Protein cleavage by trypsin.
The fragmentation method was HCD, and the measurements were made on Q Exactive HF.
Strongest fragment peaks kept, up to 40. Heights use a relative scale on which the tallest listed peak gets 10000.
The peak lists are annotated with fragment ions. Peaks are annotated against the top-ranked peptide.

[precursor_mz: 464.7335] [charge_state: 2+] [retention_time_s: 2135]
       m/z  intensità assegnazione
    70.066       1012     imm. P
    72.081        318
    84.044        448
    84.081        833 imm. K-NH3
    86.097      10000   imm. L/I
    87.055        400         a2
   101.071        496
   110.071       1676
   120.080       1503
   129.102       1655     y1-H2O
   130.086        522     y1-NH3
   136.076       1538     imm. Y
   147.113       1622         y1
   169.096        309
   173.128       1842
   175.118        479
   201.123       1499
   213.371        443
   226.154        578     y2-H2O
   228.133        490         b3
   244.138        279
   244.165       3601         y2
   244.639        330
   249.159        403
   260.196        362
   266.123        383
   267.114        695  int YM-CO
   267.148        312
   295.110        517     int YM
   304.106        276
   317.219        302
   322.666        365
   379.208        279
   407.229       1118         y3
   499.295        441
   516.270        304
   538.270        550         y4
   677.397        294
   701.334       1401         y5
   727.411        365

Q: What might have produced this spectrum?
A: GGIYMYPK, 99%